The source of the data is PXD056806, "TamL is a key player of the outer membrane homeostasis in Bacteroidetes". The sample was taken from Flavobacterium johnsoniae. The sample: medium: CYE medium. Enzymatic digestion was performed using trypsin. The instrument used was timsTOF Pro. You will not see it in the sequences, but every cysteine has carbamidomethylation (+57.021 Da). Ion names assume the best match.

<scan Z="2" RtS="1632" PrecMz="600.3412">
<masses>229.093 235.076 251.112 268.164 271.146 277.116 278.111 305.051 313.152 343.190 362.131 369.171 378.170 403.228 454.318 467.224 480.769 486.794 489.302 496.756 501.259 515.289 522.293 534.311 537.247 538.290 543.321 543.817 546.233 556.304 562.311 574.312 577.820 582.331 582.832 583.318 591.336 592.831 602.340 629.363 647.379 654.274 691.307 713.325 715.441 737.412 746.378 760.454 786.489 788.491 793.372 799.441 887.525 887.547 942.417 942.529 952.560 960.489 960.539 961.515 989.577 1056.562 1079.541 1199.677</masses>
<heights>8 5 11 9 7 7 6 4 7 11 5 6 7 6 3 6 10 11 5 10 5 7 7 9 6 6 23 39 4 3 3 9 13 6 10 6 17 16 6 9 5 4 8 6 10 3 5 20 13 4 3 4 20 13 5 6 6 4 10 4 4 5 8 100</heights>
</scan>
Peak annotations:
* 715.441 = y6
* 786.489 = y7 +A
* 887.525 = y8 +T
* 543.321 = y10++ +PT
* 313.152 = b3 +NPT
* 534.311 = y10-H2O++
* 467.224 = b5-H2O
* 654.274 = b7-NH3
* 591.336 = prec-H2O++
* 1199.677 = prec
Possible peptides:
1. NPTTADALLRK, probable
Modifications: none
Source protein: DNA topoisomerase (ATP-hydrolyzing) (SAMN05444388_105218, A0A1M5P320)